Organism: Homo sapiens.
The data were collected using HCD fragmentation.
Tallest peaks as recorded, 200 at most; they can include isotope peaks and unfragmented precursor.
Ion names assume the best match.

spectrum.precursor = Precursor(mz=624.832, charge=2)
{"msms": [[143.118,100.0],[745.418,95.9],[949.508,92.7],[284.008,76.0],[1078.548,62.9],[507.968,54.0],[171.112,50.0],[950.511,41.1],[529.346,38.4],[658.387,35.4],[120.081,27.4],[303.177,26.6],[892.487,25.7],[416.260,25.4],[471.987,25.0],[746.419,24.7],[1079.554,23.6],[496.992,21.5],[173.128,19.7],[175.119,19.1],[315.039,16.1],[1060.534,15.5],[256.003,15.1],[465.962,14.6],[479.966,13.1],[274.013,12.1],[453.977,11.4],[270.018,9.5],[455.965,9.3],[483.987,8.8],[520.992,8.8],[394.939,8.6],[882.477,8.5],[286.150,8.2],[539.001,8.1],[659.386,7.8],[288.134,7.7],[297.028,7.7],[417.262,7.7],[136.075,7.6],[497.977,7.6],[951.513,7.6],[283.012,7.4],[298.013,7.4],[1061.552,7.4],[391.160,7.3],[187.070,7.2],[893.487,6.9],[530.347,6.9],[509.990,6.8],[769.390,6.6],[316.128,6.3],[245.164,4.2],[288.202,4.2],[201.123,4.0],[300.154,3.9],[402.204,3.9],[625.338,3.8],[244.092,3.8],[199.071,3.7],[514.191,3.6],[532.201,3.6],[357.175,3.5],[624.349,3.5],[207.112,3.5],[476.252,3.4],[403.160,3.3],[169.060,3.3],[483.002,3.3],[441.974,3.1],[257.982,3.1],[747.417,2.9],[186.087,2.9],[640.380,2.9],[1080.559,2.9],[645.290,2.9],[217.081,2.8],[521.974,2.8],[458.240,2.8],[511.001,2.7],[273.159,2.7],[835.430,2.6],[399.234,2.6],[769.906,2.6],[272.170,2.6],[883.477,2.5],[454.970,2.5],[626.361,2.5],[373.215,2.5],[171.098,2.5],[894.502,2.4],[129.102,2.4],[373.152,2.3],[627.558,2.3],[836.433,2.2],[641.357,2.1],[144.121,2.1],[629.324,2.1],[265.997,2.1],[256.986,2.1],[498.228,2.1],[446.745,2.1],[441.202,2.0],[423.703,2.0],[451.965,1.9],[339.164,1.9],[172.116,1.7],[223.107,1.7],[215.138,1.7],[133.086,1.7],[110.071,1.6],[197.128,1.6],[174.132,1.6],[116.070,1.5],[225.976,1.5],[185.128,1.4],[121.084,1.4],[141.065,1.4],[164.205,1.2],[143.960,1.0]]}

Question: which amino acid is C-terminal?
Arginine (R).

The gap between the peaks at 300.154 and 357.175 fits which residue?
Spacing 57.021 -> glycine (G), residue mass 57.021.

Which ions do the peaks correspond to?
120.081 -> imm F, 121.084 -> imm F isotope, 143.118 -> a2, 144.121 -> a2 isotope, 169.060 -> internal EG-H2O, 171.112 -> b2, 172.116 -> b2 isotope, 175.119 -> y1, 187.070 -> internal EG, 199.071 -> internal SE-H2O, 217.081 -> internal SE, 286.150 -> y2-NH3, 300.154 -> b3, 303.177 -> y2, 339.164 -> b4-H2O, 357.175 -> b4, 373.215 -> y6++, 399.234 -> y3-NH3, 416.260 -> y3, 417.262 -> y3 isotope, 446.745 -> y7++, 529.346 -> y4, 530.347 -> y4 isotope, 640.380 -> y5-H2O, 641.357 -> y5-NH3, 658.387 -> y5, 659.386 -> y5 isotope, 745.418 -> y6, 746.419 -> y6 isotope, 747.417 -> y6 2nd isotope, 892.487 -> y7, 893.487 -> y7 isotope, 949.508 -> y8, 950.511 -> y8 isotope, 951.513 -> y8 2nd isotope, 1060.534 -> y9-H2O, 1078.548 -> y9, 1079.554 -> y9 isotope, 1080.559 -> y9 2nd isotope

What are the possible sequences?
{"GIEGFSELIQR": "secure"}

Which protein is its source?
Polyunsaturated fatty acid lipoxygenase ALOX15B (ALOX15B, O15296), residues 434 to 444.

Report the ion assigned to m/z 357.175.
The ion b4 gives the peak at m/z 357.175; it corresponds to the first 4 residues (GIEG), charge 1+.

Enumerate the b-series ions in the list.
b2, b3 and b4.

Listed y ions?
y1, y2, y3, y4, y5, y6, y7, y8 and y9.